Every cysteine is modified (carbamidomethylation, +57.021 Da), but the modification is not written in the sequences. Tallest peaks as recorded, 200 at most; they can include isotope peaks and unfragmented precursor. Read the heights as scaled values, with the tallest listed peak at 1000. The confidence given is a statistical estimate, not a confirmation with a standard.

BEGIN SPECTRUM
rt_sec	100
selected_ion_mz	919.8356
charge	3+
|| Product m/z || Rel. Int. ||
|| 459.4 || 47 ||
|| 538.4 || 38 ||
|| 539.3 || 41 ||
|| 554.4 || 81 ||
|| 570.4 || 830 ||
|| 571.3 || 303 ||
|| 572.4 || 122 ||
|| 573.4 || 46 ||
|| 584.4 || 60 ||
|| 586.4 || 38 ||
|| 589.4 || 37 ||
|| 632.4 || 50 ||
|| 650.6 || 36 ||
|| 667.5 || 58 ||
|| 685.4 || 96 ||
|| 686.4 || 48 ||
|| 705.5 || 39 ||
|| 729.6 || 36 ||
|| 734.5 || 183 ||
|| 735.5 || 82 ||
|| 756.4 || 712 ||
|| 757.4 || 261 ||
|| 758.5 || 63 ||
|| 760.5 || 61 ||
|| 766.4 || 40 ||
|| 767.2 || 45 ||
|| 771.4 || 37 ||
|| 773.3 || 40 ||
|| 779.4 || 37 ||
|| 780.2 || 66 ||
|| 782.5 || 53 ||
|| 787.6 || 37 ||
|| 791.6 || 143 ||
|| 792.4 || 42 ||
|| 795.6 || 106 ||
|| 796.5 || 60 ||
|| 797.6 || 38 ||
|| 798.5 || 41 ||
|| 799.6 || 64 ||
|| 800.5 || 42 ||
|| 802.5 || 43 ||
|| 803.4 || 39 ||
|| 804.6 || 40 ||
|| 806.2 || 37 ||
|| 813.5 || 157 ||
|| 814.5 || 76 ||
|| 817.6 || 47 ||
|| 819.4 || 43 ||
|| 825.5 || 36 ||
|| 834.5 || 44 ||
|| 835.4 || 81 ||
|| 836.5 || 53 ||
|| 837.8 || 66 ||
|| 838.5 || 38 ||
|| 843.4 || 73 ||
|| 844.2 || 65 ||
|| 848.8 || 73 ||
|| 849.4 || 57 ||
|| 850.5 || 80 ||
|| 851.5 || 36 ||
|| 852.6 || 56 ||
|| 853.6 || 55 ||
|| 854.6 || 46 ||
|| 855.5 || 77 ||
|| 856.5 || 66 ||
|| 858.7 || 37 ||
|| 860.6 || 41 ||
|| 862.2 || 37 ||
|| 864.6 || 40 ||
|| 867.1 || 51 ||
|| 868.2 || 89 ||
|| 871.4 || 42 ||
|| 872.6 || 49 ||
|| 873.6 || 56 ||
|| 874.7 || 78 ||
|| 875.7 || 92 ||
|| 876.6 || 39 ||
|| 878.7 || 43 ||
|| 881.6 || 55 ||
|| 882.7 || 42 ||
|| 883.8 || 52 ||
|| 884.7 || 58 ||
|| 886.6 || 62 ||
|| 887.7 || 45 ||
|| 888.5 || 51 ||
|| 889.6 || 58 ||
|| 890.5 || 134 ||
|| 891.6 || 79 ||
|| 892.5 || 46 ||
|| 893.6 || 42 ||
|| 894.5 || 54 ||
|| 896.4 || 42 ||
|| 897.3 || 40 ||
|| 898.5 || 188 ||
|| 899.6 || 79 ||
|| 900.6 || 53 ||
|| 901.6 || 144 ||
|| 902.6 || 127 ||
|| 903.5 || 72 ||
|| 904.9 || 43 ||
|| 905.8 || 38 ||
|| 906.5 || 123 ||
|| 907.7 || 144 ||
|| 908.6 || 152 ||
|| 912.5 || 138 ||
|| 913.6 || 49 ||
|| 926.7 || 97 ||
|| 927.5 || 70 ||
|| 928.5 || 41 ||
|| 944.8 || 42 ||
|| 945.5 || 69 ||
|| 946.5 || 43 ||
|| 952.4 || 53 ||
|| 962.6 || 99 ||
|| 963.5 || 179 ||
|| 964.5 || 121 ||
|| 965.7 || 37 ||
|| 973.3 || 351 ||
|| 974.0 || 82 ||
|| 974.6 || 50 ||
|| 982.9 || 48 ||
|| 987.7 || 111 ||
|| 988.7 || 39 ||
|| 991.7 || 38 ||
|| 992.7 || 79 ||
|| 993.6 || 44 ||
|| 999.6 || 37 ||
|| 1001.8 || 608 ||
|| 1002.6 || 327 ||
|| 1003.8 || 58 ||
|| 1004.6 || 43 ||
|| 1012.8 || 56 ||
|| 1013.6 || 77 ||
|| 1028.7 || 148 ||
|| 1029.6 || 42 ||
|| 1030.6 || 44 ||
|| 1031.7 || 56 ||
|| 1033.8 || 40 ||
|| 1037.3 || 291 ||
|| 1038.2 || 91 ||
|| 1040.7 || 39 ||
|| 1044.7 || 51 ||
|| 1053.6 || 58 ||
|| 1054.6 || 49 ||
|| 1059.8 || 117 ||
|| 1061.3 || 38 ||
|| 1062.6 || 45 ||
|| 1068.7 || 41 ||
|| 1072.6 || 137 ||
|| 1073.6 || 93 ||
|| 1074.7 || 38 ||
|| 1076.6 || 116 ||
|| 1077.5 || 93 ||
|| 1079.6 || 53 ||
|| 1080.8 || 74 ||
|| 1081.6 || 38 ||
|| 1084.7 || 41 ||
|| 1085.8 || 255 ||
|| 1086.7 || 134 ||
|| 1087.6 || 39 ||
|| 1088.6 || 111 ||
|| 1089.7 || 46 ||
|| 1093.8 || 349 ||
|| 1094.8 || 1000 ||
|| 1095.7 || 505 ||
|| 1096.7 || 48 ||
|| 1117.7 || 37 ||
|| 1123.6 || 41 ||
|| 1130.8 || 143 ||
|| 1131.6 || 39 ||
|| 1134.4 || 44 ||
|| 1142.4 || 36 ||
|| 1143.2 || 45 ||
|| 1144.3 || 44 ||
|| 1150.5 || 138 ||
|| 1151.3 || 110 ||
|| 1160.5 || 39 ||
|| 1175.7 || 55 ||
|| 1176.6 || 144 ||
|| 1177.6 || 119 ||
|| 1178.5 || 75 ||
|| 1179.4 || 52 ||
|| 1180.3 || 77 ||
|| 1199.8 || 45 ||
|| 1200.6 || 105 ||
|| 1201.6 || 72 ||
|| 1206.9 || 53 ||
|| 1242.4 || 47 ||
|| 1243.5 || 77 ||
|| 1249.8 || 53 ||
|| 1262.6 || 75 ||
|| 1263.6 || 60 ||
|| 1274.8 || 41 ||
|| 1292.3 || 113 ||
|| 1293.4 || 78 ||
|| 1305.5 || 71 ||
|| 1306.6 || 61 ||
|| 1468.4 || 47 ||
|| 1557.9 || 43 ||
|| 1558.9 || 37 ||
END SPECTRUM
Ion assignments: 570.4 is y5; 756.4 is y6 +W; 855.5 is y7 +V; 912.5 is y8 +G; 1072.6 is y9 +C; 1200.6 is y10 +Q; 868.2 is y15^2; 973.3 is y17^2 +LP; 1037.3 is y18^2 +Q; 1093.8 is y19^2 +L; 1150.5 is y20^2 +L; 685.4 is b6; 813.5 is b7 +Q; 926.7 is b8 +L; 1557.9 is b14; 1001.8 is b18^2; 1094.8 is b19^2 +W; 1292.3 is b23^2; 554.4 is b5-H2O; 795.6 is b7-H2O; 908.6 is b8-H2O; 1085.8 is b19-H2O^2; 898.5 is a8; 571.3 is y5 M+1; 686.4 is b6 M+1; 757.4 is y6 M+1; 814.5 is b7 M+1; 913.6 is y8 M+1; 927.5 is b8 M+1; 1073.6 is y9 M+1; 1201.6 is y10 M+1; 1558.9 is b14 M+1
Proposed sequence: LTMLLLQLPHIGQVQCGVWPAQVR (confident, 99%)
PTMs: only the fixed ones
Chemical formula: C125H205N35O31S2
Monoisotopic mass: 2756.4982 Da
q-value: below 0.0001
Order taken from the database: L1-L4, H10-V14, P20-V23

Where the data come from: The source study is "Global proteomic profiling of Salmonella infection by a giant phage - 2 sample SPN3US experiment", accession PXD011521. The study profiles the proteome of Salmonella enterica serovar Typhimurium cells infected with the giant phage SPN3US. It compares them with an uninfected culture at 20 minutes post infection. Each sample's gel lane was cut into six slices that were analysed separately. Protease used: trypsin. Measurements were performed with LTQ Orbitrap Velos as the instrument. Fragments were measured at unit resolution, so match them within 0.5 m/z.